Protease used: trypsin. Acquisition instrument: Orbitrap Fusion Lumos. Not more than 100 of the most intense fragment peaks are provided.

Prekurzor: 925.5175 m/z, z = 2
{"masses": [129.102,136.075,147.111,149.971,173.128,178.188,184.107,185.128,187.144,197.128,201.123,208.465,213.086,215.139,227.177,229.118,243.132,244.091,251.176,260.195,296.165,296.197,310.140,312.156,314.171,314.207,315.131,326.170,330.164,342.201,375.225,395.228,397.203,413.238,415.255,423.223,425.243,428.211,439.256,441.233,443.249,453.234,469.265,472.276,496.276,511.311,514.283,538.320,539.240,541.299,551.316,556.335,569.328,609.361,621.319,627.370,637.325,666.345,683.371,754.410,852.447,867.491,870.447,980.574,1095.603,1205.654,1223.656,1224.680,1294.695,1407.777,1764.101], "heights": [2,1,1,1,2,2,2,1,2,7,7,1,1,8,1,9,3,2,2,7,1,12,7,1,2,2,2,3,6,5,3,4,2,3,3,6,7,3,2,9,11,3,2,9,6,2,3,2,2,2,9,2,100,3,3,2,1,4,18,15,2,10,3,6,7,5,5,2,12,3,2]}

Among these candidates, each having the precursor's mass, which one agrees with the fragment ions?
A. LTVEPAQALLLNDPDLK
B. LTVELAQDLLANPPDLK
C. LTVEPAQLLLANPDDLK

Option B. Matches (b and y ions) = 8 for A, 19 for B and 7 for C.

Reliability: very strong
Matched peaks: y5 569.328, y6 683.371, y7 754.410, b3-H2O 296.197, y12 1294.695, b4 443.249, y8 867.491, int VE 229.118, y4 472.276, y5-H2O 551.316, b2 215.139, y10 1095.603, b2-H2O 197.128, y2 260.195, int PPD 310.140, b4-H2O 425.243, int TV 201.123, y9 980.574, int TVE 330.164, int PPDL 423.223, y11 1223.656, int VEL 342.201, y11-H2O 1205.654, y6-NH3 666.345, y3 375.225, b6-H2O 609.361, int VELA 413.238, int LAQD 428.211, int PDL 326.170, int EL 243.132, y13 1407.777, b8 870.447, a4 415.255, a2 187.144, int TV-CO 173.128, b5 556.335, b5-H2O 538.320, b6 627.370, b8-H2O 852.447, int ELA 314.171, b3 314.207, int AQD 315.131, int QD 244.091, y1-H2O 129.102, int LL 227.177, int PD 213.086, int TVE-H2O 312.156, y1 147.111, int LA 185.128